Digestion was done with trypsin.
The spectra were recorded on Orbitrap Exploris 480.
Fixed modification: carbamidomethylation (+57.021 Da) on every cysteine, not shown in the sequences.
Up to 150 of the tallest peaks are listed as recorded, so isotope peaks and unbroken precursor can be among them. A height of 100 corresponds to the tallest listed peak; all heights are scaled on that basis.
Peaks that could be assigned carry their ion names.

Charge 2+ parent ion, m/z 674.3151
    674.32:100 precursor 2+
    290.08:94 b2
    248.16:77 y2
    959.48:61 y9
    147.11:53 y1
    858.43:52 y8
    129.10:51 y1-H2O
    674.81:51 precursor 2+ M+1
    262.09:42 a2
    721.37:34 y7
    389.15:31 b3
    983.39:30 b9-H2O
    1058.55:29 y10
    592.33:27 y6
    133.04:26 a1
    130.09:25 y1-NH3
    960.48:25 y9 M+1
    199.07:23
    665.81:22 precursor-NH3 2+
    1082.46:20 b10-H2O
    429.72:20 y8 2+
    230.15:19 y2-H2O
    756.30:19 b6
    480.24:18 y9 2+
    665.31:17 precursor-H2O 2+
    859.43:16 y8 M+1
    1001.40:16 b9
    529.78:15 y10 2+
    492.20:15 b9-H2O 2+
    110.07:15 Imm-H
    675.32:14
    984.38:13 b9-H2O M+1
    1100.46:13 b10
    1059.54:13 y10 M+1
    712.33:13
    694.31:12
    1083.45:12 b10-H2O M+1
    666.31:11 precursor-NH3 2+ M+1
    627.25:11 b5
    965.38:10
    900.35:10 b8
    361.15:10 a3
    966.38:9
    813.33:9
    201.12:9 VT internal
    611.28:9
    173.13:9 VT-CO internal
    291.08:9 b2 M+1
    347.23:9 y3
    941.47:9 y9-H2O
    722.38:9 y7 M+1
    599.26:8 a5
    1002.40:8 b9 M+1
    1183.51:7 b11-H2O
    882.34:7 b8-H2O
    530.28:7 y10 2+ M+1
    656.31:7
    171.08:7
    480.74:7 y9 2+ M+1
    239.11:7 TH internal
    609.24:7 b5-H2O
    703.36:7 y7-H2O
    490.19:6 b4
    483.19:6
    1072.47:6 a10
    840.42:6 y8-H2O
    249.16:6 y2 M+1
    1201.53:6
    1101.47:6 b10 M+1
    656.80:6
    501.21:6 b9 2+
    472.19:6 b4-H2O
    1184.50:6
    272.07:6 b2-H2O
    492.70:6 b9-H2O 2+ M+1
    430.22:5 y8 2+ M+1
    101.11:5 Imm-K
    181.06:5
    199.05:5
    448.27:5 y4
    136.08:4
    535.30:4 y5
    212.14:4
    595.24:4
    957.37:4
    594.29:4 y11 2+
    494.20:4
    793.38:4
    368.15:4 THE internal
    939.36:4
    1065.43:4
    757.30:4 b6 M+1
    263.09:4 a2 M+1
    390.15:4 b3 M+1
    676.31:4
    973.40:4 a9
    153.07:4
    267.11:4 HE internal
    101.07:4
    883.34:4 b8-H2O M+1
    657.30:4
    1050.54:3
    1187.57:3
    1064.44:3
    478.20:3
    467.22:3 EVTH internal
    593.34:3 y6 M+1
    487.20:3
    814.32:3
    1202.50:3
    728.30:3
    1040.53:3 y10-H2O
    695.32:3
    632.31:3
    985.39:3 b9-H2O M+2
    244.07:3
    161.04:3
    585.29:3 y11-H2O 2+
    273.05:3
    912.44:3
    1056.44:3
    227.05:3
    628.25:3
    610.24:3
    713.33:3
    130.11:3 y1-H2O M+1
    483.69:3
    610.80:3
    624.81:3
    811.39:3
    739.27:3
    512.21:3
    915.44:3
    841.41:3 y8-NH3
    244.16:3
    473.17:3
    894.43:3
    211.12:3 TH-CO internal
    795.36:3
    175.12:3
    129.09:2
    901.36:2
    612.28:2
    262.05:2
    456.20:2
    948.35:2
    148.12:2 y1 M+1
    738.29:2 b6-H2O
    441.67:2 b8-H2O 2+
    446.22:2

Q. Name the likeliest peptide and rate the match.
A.
* CEVTHEGSTVTK | high, 99%

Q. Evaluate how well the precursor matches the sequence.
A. m/z calculated: 674.3141. Resulting error: +1.5 ppm.

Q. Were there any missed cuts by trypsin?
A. Count: 0.